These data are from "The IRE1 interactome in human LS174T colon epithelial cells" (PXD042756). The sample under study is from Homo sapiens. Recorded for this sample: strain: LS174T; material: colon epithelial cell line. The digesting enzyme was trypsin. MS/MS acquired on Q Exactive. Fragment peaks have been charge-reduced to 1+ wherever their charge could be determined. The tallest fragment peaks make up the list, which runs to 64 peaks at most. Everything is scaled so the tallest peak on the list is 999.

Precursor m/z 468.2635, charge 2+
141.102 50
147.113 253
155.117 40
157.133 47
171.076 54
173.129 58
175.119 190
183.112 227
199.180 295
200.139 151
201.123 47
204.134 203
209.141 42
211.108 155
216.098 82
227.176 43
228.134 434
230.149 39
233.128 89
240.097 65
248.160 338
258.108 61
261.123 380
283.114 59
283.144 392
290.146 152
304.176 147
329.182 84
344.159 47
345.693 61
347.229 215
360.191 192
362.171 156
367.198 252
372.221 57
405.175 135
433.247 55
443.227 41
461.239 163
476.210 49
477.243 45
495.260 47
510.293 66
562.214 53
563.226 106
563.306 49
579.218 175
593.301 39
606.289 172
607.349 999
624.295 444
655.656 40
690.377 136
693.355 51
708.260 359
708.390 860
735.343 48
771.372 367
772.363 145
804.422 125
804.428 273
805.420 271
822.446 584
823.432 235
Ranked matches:
  INTPYVTK (near certain, 99%)
Chemical formula: C43H70N10O13; Cleavages seen: 6 of 7; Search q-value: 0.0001; Residues whose order the peaks leave open: I1-N2
Peak assignments: [(607.349, "y5"), (708.390, "y6"), (228.134, "b2"), (261.123, "int. PY"), (248.160, "y2"), (147.113, "y1"), (183.112, "int. VT-18"), (347.229, "y3"), (360.191, "int. PYV"), (461.239, "int. TPYV"), (362.171, "int. TPY"), (211.108, "b2-17"), (200.139, "a2"), (304.176, "y5(2+)"), (690.377, "y6-18"), (804.422, "y7-18"), (233.128, "int. PY-28"), (329.182, "b3"), (216.098, "int. NT"), (510.293, "y4"), (345.693, "y6-18(2+)"), (173.129, "int. VT-28"), (344.159, "int. TPY-18"), (201.123, "int. VT"), (230.149, "y2-18")]